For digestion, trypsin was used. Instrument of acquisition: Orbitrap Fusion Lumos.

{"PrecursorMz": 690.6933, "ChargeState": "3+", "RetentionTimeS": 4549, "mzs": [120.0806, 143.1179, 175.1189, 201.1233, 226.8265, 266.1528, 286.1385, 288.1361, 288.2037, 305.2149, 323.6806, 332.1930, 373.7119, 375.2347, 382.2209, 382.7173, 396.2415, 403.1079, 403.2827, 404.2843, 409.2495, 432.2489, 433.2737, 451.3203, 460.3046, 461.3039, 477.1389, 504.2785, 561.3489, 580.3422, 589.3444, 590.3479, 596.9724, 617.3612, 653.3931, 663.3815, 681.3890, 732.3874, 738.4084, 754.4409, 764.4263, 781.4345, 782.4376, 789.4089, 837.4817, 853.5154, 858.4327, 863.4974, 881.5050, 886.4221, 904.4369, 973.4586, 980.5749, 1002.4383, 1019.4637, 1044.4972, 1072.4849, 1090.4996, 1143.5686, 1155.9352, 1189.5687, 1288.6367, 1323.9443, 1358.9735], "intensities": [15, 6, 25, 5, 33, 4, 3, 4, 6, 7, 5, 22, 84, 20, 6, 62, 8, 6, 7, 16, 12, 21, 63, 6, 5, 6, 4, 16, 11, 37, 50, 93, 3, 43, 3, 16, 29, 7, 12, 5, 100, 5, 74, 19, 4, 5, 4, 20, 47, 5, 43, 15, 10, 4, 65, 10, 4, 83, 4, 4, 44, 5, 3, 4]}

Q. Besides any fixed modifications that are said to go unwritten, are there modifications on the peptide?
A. Modified: yes (a TMTpro tag on the N-terminus and formylation on S9).

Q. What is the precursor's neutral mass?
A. The expression (m/z − 1.00728) × 3 evaluates to 2069.058 Da.

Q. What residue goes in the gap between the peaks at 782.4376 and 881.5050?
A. Between the peaks lies a gap of 99.0674, matching valine (V), for which the residue mass is 99.0684.

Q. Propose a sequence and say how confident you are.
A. (+304.21)-QFTTVVADS(+27.99)GDIESIR
Confidence: high, 90%

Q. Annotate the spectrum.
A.
- 120.0806: F immonium
- 175.1189: y1
- 201.1233: TV internal
- 286.1385: VAD internal
- 288.2037: y2
- 305.2149: whole tag
- 375.2347: y3
- 403.1079: DS(+27.99)GD internal
- 433.2737: b1
- 504.2785: y4
- 580.3422: b2
- 617.3612: y5
- 653.3931: a3
- 663.3815: b3-H2O
- 681.3890: b3
- 732.3874: y6
- 754.4409: a4
- 764.4263: b4-H2O
- 782.4376: b4
- 789.4089: y7
- 853.5154: a5
- 863.4974: b5-H2O
- 881.5050: b5
- 886.4221: y8-H2O
- 904.4369: y8
- 980.5749: b6
- 1002.4383: y9-NH3
- 1019.4637: y9
- 1072.4849: y10-H2O
- 1090.4996: y10
- 1189.5687: y11
- 1288.6367: y12